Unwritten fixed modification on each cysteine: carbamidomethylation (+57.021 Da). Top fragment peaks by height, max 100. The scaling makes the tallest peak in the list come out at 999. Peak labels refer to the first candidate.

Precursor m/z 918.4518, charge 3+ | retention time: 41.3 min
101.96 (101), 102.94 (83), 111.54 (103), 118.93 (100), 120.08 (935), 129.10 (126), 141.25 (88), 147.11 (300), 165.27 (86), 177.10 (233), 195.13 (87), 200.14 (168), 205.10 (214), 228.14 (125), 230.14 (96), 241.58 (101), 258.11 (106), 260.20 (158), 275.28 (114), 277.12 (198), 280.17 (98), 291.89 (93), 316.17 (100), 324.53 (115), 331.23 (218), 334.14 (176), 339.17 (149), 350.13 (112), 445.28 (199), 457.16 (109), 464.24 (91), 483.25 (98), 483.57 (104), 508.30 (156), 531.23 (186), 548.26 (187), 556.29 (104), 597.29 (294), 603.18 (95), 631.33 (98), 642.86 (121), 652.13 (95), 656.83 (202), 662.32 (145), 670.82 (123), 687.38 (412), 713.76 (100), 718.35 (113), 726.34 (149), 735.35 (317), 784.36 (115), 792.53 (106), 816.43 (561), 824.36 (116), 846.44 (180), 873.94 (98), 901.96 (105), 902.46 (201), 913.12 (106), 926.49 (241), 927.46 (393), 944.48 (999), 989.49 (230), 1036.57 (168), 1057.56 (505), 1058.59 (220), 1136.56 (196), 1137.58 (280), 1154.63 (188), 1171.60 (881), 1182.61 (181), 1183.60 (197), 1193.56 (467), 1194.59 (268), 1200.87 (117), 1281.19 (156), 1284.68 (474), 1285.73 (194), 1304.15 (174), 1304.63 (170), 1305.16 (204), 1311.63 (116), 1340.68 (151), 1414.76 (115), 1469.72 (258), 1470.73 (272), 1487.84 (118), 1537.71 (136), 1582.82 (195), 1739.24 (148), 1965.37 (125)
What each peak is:
120.08 immonium F
129.10 y1-H2O+
147.11 y1+
177.10 int FG-CO
200.14 int IN-CO
205.10 int FG
228.14 int IN
258.11 int QE
260.20 y2+
277.12 int FE
331.23 y3+
445.28 y4+
531.23 b5-NH3+
548.26 b5+
597.29 b12++
642.86 y11++
662.32 b13-NH3++
670.82 b13++
687.38 y6+
726.34 b14-H2O++
735.35 b14++
816.43 y7+
873.94 y15-H2O++
902.46 b9+
927.46 y8-NH3+
944.48 y8+
989.49 b10+
1057.56 y9+
1136.56 b11+
1171.60 y10+
1193.56 b12+
1284.68 y11+
1304.15 b24++
Candidate peptides:
1. GTM(+15.99)NKPTVGSFGFEINLQENQNALK: firm
Modifications: oxidation on M3
Elemental formula: C119H189N33O40S
Calculated mass: 2752.3490 Da
Cleavages seen: 16 of 24
Taxon: Homo sapiens
Neutral mass: 2752.334 Da
Order not fixed by the main ion series: G1-K5, P6-G9, N20-Q21

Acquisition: Sample source (organism): Homo sapiens. Fragmentation: HCD.